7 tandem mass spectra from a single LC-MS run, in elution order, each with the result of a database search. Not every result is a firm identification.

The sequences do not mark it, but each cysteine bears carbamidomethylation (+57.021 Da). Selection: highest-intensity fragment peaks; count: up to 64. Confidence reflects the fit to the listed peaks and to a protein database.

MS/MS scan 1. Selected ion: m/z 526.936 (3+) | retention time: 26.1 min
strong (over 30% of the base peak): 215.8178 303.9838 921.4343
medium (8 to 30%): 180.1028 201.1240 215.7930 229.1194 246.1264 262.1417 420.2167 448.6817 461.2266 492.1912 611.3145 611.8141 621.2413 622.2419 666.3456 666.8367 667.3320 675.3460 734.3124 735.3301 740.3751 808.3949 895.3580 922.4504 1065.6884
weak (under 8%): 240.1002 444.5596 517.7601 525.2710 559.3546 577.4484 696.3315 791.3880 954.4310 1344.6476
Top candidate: VEQATKPQFETSGR via the M+1 peak, 0.90
Marked peaks: a2 201.1240, b2 229.1194, y4 420.2167, y8 2+ 461.2266, y9 2+ 525.2710, y11 2+ 611.3145, y11 2+ isotope 611.8141, y12-H2O 2+ 666.3456, y12-NH3 2+ 666.8367, y12 2+ 675.3460, y6 696.3315, y8 921.4343

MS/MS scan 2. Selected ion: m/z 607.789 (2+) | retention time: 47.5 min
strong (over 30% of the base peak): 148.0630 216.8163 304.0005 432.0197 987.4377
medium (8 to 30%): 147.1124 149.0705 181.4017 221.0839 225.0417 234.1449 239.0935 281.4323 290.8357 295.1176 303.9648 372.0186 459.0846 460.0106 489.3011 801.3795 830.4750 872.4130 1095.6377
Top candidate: AGVDADAAYFSK, 0.90
Marked peaks: y1 147.1124, y2 234.1449, y7 801.3795, y8 872.4130, y9 987.4377

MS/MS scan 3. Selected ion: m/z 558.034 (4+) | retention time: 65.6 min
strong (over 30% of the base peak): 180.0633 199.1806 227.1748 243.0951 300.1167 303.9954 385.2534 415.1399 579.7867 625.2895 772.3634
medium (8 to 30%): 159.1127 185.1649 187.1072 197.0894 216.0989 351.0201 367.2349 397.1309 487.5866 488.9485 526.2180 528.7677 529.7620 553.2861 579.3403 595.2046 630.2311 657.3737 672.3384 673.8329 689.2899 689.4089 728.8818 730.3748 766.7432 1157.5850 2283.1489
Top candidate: HTGTEVFLSVTGEQYGHPIR via the M+1 peak, 0.90
Marked peaks: y3 385.2534, b5 526.2180, y9 2+ 528.7677, parent-H2O 4+ 553.2861, y5 579.3403, b6 625.2895, y12 2+ 672.3384, y13 2+ 728.8818, b7 772.3634, y10 1157.5850

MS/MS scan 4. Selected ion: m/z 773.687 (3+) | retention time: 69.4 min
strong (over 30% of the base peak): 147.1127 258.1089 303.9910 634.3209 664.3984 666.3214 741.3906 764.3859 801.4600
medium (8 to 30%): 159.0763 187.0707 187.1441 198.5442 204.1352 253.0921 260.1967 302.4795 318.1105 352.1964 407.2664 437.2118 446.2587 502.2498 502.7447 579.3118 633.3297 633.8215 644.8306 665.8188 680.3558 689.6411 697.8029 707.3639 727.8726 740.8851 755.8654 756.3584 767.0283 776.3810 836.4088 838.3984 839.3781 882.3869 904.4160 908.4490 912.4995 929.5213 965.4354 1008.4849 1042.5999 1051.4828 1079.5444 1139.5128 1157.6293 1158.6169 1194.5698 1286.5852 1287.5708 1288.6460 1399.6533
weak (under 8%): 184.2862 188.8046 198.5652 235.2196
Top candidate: VAAHQAEEESEETAENFLEGK via the M+1 peak, 0.80
Marked peaks: y1 147.1127, y2 204.1352, y4 446.2587, y6 707.3639, y7 836.4088, b9 965.4354, y9 1008.4849

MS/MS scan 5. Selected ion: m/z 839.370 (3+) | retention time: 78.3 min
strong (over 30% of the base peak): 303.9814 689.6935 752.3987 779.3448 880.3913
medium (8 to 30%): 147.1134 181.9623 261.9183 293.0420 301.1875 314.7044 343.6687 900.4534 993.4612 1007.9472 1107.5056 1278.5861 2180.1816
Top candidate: SDEGLGHVFYDGMNITEASSEEK via the M+1 peak, 0.60
Marked peaks: y1 147.1134, y7 779.3448, y8 880.3913, y10 1107.5056

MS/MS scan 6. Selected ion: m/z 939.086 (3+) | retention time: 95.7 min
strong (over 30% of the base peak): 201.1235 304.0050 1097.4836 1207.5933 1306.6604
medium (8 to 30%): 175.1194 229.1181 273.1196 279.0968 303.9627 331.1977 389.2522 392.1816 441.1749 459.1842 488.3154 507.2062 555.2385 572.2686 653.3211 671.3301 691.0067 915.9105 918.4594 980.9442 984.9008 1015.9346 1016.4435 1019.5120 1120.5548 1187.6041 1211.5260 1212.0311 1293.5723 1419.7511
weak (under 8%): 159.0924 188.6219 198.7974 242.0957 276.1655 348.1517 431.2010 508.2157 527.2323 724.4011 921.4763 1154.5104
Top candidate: DIYDIYAEYEDDEEDRLFSTPSK via the M+2 peak, 0.90
Marked peaks: a2 201.1235, b2 229.1181, y3 331.1977, b3 392.1816, b4 507.2062, y15 2+ 915.9105, y17 2+ 1015.9346, y17 2+ isotope 1016.4435, y18 2+ 1097.4836, y20 2+ 1211.5260, y20 2+ isotope 1212.0311

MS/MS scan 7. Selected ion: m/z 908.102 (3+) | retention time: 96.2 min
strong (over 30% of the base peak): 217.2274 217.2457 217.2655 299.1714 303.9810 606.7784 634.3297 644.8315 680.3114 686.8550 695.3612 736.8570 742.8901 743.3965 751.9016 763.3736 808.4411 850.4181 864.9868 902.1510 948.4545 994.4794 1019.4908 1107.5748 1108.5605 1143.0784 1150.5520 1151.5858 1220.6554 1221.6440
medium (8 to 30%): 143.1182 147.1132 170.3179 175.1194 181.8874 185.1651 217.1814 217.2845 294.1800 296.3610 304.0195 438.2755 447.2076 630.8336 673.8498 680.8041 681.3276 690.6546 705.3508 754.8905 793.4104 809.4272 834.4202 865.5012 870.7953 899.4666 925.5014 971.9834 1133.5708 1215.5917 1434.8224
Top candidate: M[Oxidation]WISNAEHAGVFLVMANAEPAAGYR via the M+1 peak, 0.90
Marked peaks: y1 175.1194, b3 447.2076, b11 2+ 606.7784, y6 634.3297, b12 2+ 680.3114, b13 2+ 736.8570, y7 763.3736, y8 834.4202, y9 948.4545, y10 1019.4908

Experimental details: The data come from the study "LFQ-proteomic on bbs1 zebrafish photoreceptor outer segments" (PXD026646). This one is from Danio rerio. Outer segments isolated from dissected retinae, sucrose gradient enrichment, iST kit digestion (trypsin), iRT spike-in; nanoLC C18 (M-Class) on Q Exactive HF-X, DDA top20 HCD, label-free quantification. Sample conditions: material: photoreceptor outer segments (retina); genotype: bbs1 knockout; time: adult, 5 months; extract: sucrose gradient enriched outer segments. Enzyme used for proteolysis: trypsin. The method of fragmentation was HCD.